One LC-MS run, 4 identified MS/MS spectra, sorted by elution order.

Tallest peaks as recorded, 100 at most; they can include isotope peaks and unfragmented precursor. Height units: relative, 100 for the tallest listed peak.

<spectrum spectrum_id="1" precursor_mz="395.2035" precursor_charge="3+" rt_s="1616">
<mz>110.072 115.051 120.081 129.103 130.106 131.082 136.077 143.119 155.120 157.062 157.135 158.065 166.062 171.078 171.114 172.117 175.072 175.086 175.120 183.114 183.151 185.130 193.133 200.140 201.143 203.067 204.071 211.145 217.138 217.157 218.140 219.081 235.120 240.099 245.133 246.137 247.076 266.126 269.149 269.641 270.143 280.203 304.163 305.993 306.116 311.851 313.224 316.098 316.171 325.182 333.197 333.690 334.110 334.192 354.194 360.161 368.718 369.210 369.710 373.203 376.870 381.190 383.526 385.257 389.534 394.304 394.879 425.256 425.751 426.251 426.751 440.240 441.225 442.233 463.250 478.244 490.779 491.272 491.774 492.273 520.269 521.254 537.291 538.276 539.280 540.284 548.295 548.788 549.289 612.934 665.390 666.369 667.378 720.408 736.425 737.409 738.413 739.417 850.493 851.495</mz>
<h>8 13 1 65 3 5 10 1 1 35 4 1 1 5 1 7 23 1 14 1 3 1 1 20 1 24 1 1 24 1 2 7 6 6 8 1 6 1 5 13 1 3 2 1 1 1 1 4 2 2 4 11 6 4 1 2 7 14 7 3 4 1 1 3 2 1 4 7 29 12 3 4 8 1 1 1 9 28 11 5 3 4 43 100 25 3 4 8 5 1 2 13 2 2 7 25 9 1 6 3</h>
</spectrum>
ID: SDMLAKPHQ(+0.98)R
Confidence in the match: 99%
Modified residues: deamidation on Q9
Fragment annotation: immonium H (110.072) | int. LA-28 (157.135) | a2 (175.072) | y1 (175.120) | int. LA (185.130) | int. AK (200.140) | int. AK 13C (201.143) | b2 (203.067) | b2 13C (204.071) | int. ML-28 (217.138) | int. ML-28 13C (218.140) | int. DM-28 (219.081) | int. PH (235.120) | int. ML (245.133) | int. ML 13C (246.137) | int. DM (247.076) | y4^2+ (269.641) | y4^2+ 13C (270.143) | y2 (304.163) | a3 (306.116) | int. LAK (313.224) | b3-18 (316.098) | int. MLA (316.171) | y5^2+ (333.690) | b3 (334.110) | y5^2+ 13C (334.192) | int. DML (360.161) | y6^2+ (369.210) | y6^2+ 13C (369.710) | y7^2+ (425.751) | y7^2+ 13C (426.251) | y7^2+ 13C2 (426.751) | y3 (441.225) | y3 13C (442.233) | y8^2+ (491.272) | y8^2+ 13C (491.774) | y8^2+ 13C2 (492.273) | y4-18 (520.269) | y4-17 (521.254) | y4 (538.276) | y4 13C (539.280) | y4 13C2 (540.284) | y9^2+ (548.788) | y9^2+ 13C (549.289) | y5 (666.369) | y5 13C (667.378) | y6 (737.409) | y6 13C (738.413) | y6 13C2 (739.417) | y7 (850.493) | y7 13C (851.495)

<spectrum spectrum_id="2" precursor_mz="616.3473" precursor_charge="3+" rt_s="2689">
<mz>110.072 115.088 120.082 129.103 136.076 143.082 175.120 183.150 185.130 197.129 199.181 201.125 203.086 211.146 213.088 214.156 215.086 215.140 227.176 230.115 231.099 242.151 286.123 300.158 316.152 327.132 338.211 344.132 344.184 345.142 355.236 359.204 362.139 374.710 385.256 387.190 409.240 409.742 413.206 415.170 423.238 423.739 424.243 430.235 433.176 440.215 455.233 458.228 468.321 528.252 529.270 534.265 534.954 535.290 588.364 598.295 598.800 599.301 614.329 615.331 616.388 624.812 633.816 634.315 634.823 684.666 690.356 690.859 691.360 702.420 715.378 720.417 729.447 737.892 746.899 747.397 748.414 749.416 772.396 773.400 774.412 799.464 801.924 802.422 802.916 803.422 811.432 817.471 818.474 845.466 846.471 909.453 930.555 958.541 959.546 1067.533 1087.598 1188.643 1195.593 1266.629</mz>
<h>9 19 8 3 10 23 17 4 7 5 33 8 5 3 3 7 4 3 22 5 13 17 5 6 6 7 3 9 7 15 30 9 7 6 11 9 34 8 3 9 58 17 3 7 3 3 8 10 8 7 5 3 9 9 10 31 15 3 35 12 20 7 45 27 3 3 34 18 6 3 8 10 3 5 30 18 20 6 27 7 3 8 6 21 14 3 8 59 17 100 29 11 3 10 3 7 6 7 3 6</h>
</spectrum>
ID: LLQLLAGAGTHGTPSAPSR
Confidence in the match: 99%
Modified residues: none
Fragment annotation: immonium H (110.072) | y1 (175.120) | a2 (199.181) | b2 (227.176) | int. AGT (230.115) | int. LAG (242.151) | b3-17 (338.211) | b3 (355.236) | y3 (359.204) | y4 (430.235) | int. PSAPS (440.215) | y9^2+ (455.233) | b4 (468.321) | y11^2+ (534.265) | y13^2+ (598.295) | y13^2+ 13C (598.800) | y13^2+ 13C2 (599.301) | y6 (614.329) | y6 13C (615.331) | y14-18^2+ (624.812) | y14^2+ (633.816) | y14^2+ 13C (634.315) | y15^2+ (690.356) | y15^2+ 13C (690.859) | y15^2+ 13C2 (691.360) | y7 (715.378) | y16-18^2+ (737.892) | y16^2+ (746.899) | y16^2+ 13C (747.397) | y8 (772.396) | y8 13C (773.400) | y17-18^2+ (801.924) | y17-17^2+ (802.422) | y9 (909.453) | y11 (1067.533) | y13 (1195.593) | y14 (1266.629)

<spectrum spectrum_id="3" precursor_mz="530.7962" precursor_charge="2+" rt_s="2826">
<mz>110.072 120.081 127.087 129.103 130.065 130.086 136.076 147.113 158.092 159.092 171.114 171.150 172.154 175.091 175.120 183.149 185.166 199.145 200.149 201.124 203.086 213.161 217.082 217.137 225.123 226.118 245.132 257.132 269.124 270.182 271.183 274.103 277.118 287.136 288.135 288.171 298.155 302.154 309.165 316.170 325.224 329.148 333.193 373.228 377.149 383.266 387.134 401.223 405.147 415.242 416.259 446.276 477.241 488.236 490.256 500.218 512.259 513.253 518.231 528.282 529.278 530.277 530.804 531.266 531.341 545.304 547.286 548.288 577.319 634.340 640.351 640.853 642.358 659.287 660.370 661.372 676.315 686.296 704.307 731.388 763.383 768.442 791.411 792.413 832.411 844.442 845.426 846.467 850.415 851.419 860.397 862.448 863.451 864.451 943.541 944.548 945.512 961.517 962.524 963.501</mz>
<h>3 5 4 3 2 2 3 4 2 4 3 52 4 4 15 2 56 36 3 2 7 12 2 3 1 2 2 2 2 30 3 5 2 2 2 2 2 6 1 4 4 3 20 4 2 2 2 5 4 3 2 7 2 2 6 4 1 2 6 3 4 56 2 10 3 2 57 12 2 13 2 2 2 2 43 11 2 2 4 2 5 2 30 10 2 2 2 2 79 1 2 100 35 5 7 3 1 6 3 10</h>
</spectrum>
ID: VVAMIGSVER
Confidence in the match: 99%
Modified residues: none
Fragment annotation: y1-17 (158.092) | int. VA (171.114) | a2 (171.150) | a2 13C (172.154) | int. AM-28 (175.091) | y1 (175.120) | b2 (199.145) | b2 13C (200.149) | int. AM (203.086) | int. MI-28 (217.137) | int. MI (245.132) | b3 (270.182) | b3 13C (271.183) | y2-17 (287.136) | int. VAM (302.154) | int. AMI (316.170) | a4 (373.228) | b4 (401.223) | int. VAMI (415.242) | y5 (547.286) | y5 13C (548.288) | b7-18 (640.351) | y6-18 (642.358) | y6 (660.370) | y6 13C (661.372) | y7 (791.411) | y7 13C (792.413) | y8-18 (844.442) | y8-17 (845.426) | y8 (862.448) | y8 13C (863.451) | y8 13C2 (864.451) | y9 (961.517) | y9 13C (962.524)

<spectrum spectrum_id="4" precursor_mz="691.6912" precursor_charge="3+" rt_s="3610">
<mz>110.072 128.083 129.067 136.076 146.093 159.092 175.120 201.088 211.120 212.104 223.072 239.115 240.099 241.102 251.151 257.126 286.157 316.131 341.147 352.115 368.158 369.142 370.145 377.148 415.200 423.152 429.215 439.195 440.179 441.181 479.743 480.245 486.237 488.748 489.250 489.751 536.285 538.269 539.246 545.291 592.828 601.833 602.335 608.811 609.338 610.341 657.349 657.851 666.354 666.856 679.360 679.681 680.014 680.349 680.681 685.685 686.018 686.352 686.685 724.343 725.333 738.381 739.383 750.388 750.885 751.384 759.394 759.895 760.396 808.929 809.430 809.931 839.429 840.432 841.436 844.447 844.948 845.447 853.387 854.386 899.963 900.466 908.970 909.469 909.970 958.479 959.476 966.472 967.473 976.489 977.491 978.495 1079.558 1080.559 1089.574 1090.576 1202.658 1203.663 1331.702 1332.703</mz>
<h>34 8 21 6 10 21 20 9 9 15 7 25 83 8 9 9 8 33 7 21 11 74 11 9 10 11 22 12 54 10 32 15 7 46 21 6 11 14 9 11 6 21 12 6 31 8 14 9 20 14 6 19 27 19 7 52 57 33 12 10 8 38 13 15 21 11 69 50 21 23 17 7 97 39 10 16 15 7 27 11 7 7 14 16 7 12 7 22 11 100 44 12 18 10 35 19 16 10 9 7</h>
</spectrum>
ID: QQEAVWELLHTEASYIR
Confidence in the match: 99%
Modified residues: none
Fragment annotation: immonium H (110.072) | immonium Y (136.076) | immonium W (159.092) | y1 (175.120) | int. EA (201.088) | b2-18 (239.115) | b2-17 (240.099) | b2-17 13C (241.102) | int. LH (251.151) | b2 (257.126) | int. VW (286.157) | int. WE (316.131) | b3-18 (368.158) | b3-17 (369.142) | b3-17 13C (370.145) | int. VWE (415.200) | int. WEL (429.215) | b4-18 (439.195) | b4-17 (440.179) | b4-17 13C (441.181) | y8-18^2+ (479.743) | y8-18^2+ 13C (480.245) | int. EAVW (486.237) | y8^2+ (488.748) | y8^2+ 13C (489.250) | y8^2+ 13C2 (489.751) | y9-18^2+ (536.285) | b5-18 (538.269) | b5-17 (539.246) | y9^2+ (545.291) | y10-18^2+ (592.828) | y10^2+ (601.833) | y10^2+ 13C (602.335) | b10-18^2+ (608.811) | y5 (609.338) | y5 13C (610.341) | y11-18^2+ (657.349) | y11-18^2+ 13C (657.851) | y11^2+ (666.354) | y11^2+ 13C (666.856) | precursor-18^3+ (685.685) | precursor-18^3+ 13C (686.018) | precursor-18^3+ 13C2 (686.352) | precursor-18^3+ 13C3 (686.685) | b6-18 (724.343) | b6-17 (725.333) | y6 (738.381) | y6 13C (739.383) | y12-18^2+ (750.388) | y12-17^2+ (750.885) | y12-17^2+ 13C (751.384) | y12^2+ (759.394) | y12^2+ 13C (759.895) | y12^2+ 13C2 (760.396) | y13^2+ (808.929) | y13^2+ 13C (809.430) | y13^2+ 13C2 (809.931) | y7 (839.429) | y7 13C (840.432) | y7 13C2 (841.436) | y14^2+ (844.447) | y14^2+ 13C (844.948) | y14^2+ 13C2 (845.447) | b7-18 (853.387) | b7-18 13C (854.386) | y15-18^2+ (899.963) | y15-18^2+ 13C (900.466) | y15^2+ (908.970) | y15^2+ 13C (909.469) | y15^2+ 13C2 (909.970) | y8-18 (958.479) | y8-18 13C (959.476) | b8-18 (966.472) | b8-18 13C (967.473) | y8 (976.489) | y8 13C (977.491) | y8 13C2 (978.495) | b9-18 (1079.558) | b9-18 13C (1080.559) | y9 (1089.574) | y9 13C (1090.576) | y10 (1202.658) | y10 13C (1203.663) | y11 (1331.702) | y11 13C (1332.703)

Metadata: organism=Homo sapiens. Fragmentation method: HCD.